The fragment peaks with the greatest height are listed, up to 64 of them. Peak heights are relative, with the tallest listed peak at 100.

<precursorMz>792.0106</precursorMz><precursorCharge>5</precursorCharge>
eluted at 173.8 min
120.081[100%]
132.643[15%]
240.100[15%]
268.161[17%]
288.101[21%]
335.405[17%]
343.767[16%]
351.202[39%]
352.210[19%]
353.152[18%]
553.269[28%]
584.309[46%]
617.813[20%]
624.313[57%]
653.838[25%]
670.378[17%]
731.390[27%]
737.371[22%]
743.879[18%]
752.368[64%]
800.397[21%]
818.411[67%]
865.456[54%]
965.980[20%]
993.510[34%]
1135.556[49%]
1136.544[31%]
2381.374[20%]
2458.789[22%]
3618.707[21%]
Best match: DRNVVFSPYGVASVLAMLQLTTGGETQQQIQAAMGFK
Estimated probability: 90%
Modified residues: none | Molecular formula: C174H279N47O54S2 | Monoisotopic mass: 3954.9972 Da | Explained intensity: 67% | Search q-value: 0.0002 | Protein's organism: Homo sapiens | Residues whose order the peaks leave open: D1-V5, P8-G10, A12-Q28, A33-M34, G35-K37
Assignments: {"120.081": "immonium F", "351.202": "y3", "553.269": "y5", "584.309": "b5", "617.813": "b11++", "624.313": "y6", "731.390": "b6", "737.371": "b14-H2O++", "752.368": "y7", "800.397": "b7-H2O", "818.411": "b7", "865.456": "y8", "993.510": "y9", "1135.556": "b10"}

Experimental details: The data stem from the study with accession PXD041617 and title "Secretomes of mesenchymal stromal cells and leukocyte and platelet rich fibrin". Taxonomy: Homo sapiens. Experimental condition: material: L-PRF conditioned medium; extract: conditioned medium, 3 kDa ultrafiltration. Cleaved with trypsin. MS instrument: LTQ Orbitrap Elite | fragmentation: HCD.